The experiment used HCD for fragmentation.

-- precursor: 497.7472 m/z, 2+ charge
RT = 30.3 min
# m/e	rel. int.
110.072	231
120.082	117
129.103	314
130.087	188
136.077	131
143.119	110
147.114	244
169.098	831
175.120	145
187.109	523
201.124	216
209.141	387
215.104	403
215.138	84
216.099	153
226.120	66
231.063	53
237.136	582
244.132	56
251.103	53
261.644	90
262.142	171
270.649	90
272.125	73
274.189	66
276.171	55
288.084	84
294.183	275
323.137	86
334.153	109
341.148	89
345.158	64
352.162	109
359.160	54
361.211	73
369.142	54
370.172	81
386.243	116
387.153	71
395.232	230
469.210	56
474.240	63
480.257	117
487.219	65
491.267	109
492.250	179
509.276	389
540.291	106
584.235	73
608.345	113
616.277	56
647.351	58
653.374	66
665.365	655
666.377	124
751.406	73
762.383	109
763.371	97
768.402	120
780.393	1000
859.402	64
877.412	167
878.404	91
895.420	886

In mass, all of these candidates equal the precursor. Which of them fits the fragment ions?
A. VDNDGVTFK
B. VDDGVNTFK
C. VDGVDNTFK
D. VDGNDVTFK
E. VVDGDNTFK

B.

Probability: 99%
Fragment annotation: imm(F) = 120.082; y1-H2O = 129.103; y1-NH3 = 130.087; y1 = 147.114; a2 = 187.109; b2 = 215.104; internal-NT = 216.099; internal-DD = 231.063; internal-DGV = 272.125; y2-H2O = 276.171; internal-DDG = 288.084; y2 = 294.183; a4 = 359.160; b4-H2O = 369.142; b4 = 387.153; y3 = 395.232; y4-H2O = 491.267; y4-NH3 = 492.250; y4 = 509.276; y5 = 608.345; y6-H2O = 647.351; y6 = 665.365; y7-H2O = 762.383; y7-NH3 = 763.371; y7 = 780.393; y8-H2O = 877.412; y8 = 895.420